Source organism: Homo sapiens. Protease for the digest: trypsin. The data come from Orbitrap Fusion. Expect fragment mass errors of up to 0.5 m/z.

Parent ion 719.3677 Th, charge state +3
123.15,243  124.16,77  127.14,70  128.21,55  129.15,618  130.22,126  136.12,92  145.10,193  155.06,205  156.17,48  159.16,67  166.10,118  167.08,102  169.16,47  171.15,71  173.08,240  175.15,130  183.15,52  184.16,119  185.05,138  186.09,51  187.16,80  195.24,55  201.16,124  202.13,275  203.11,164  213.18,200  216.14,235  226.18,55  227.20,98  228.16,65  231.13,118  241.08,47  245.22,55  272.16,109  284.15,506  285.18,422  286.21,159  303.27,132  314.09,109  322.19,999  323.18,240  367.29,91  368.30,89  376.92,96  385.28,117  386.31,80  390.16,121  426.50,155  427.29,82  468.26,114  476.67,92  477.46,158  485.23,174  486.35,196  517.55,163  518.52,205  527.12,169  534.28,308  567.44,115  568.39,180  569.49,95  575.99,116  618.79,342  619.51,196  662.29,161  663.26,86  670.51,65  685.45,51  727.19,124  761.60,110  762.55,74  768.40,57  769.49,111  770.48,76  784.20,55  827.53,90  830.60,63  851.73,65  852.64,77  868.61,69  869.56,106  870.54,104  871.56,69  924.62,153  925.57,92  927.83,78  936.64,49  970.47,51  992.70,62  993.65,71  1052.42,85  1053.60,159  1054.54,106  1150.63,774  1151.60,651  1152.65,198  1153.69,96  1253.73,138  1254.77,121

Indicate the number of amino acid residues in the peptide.
It has 19 residues.

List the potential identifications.
#1 ATETTSLSSKPEYVKPDFR [99%]

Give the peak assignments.
136.12 [immonium Y] | 145.10 [a(2)] | 155.06 [b(2)-H2O] | 173.08 [b(2)] | 175.15 [y(1)] | 284.15 [b(3)-H2O] | 322.19 [y(2)] | 385.28 [b(4)-H2O] | 485.23 [y(12) 3+] | 534.28 [y(4)] | 575.99 [y(9) 2+] | 662.29 [y(5)] | 663.26 [y(5) 13C] | 727.19 [y(12) 2+] | 761.60 [y(6)] | 868.61 [y(15)-H2O 2+] | 924.62 [y(7)] | 925.57 [y(7) 13C] | 992.70 [y(17) 2+] | 1053.60 [y(8)] | 1054.54 [y(8) 13C] | 1150.63 [y(9)] | 1151.60 [y(9) 13C]

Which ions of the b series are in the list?
b2.

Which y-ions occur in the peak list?
y1, y2, y4, y5, y6, y7, y8, y9, y12 and y17.

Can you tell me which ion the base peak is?
You are looking at y(2) at m/z 322.19, which corresponds to the last 2 residues (FR), charge 1+.